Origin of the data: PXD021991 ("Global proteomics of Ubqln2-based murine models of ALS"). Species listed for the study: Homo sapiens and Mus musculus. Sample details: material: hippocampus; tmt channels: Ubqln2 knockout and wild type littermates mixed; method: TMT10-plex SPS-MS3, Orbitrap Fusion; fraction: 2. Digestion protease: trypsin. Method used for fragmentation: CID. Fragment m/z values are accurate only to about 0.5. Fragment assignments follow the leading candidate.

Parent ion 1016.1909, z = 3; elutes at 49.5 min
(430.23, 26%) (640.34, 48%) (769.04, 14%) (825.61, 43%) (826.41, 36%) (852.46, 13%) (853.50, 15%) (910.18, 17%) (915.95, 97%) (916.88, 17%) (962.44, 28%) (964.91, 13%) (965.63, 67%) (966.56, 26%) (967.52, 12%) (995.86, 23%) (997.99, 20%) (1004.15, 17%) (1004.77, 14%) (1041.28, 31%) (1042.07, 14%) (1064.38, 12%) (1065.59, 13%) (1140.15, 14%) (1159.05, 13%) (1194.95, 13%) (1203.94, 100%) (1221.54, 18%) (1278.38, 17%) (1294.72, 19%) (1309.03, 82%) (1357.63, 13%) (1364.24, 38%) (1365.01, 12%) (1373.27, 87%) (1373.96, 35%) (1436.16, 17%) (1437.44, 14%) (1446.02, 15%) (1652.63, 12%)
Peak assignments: 430.23 is y4, 640.34 is y6 +PL, 825.61 is y9 +GGA, 962.44 is y10 +H, 1221.54 is y13 +SAT, 1041.28 is y24(2+), 1373.27 is y30(2+), 915.95 is y30(3+), 852.46 is b6, 965.63 is b7 +L, 1203.94 is b25(2+), 1309.03 is b27(2+) +PL, 1357.63 is b28(2+) +P, 1436.16 is b30(2+) +GT, 1364.24 is y30-H2O(2+), 1159.05 is b24-H2O(2+), 1194.95 is b25-H2O(2+) or b25-NH3(2+), 966.56 is b7 13C
Peptide call: (+229.16)-APPQTQLPSGASSGTGSASATHGGAPLPGTR at M+1
Probability correct: 35%